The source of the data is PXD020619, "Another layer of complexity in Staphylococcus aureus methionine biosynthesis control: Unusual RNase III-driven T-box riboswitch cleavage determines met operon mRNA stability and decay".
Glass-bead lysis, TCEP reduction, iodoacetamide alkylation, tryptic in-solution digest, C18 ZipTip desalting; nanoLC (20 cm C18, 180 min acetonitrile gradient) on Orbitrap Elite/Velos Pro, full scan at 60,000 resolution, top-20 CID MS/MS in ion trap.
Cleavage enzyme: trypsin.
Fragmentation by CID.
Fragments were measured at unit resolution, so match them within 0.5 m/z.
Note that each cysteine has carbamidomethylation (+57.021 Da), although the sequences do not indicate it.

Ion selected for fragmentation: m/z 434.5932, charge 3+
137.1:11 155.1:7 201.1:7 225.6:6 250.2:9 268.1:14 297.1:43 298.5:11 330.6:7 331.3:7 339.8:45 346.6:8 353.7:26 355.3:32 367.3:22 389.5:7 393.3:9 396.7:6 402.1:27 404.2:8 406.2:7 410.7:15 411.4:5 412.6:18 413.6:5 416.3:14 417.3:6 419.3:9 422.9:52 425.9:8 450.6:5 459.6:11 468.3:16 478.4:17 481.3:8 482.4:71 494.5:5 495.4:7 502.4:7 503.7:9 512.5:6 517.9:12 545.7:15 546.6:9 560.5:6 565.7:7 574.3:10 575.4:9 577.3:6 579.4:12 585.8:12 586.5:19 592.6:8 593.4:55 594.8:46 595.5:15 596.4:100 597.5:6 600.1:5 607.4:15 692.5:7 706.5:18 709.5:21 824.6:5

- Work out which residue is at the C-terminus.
  Residue: lysine (K).

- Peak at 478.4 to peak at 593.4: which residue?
  The step is 115.0; aspartate (D) has residue mass 115.0 and matches it.

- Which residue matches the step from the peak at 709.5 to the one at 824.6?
  Observed difference: 115.1. Matching residue: aspartate (D). Residue mass: 115.0.

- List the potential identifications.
  - LK[Label:13C(6)15N(2)]EVDLNDVLK[Label:13C(6)15N(2)], probability 0.99

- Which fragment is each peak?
  137.1,y1-H2O
155.1,y1
250.2,b2
268.1,y2
297.1,b5 2+
353.7,b6 2+
355.3,y6 2+
367.3,y3
410.7,b7 2+
412.6,y7 2+
468.3,b8 2+
478.4,b4
482.4,y4
517.9,b9 2+ or y9-H2O 2+
574.3,b10 2+
579.4,y5-NH3
593.4,b5
594.8,y10 2+
596.4,y5
597.5,y5 M+1
692.5,y6-NH3
706.5,b6
709.5,y6
824.6,y7

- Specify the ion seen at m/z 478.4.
  Ion b4 is the peak at m/z 478.4: the first 4 residues (LKEV), charge 1+.